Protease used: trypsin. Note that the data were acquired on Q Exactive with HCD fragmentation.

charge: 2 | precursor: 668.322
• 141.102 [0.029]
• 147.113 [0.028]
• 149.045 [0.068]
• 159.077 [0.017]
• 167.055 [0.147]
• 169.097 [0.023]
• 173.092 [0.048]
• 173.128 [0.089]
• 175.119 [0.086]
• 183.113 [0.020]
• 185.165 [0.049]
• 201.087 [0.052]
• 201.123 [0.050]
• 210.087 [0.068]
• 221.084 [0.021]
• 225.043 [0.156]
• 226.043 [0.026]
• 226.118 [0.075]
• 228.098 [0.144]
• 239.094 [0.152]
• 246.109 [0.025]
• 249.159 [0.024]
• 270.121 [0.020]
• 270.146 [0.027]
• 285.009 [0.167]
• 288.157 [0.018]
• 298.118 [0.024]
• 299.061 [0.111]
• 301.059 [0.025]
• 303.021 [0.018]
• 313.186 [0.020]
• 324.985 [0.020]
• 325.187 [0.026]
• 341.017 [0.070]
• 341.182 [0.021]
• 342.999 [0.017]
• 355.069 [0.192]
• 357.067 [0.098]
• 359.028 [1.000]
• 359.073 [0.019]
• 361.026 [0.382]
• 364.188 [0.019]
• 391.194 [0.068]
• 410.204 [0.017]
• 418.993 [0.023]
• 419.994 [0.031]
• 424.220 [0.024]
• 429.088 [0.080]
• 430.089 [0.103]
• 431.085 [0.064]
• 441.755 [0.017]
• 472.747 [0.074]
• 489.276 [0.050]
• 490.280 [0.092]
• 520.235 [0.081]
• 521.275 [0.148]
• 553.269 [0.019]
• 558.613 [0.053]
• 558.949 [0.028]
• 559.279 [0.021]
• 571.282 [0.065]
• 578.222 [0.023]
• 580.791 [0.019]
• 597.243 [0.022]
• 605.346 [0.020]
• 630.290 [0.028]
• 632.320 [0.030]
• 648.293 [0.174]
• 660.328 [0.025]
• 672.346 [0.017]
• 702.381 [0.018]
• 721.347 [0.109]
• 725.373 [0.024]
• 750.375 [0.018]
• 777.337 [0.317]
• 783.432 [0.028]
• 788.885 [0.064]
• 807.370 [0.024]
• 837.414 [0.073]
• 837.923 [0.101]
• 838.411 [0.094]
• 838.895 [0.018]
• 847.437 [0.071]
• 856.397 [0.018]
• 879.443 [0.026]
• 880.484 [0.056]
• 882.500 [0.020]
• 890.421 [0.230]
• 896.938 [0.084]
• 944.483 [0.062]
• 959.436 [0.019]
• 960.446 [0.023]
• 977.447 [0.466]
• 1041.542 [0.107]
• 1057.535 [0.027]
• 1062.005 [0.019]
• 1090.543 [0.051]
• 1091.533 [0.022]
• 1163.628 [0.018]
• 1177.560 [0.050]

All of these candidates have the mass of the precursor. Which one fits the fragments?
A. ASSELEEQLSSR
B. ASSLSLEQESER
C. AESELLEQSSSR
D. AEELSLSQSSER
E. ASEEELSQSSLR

Candidate B.

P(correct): 99%
Marked peaks: y1 175.119 | y3 391.194 | y4 520.235 | y5 648.293 | y6 777.337 | y7 890.421 | y8 977.447 | y9 1090.543 | y10 1177.560 | b2 159.077 | b3 246.109 | y5-18 630.290 | y8-18 959.436 | b3-18 228.098 | b4-18 341.182 | internal SSL-18 270.146 | internal SSL 288.157 | y8-18 isotope 960.446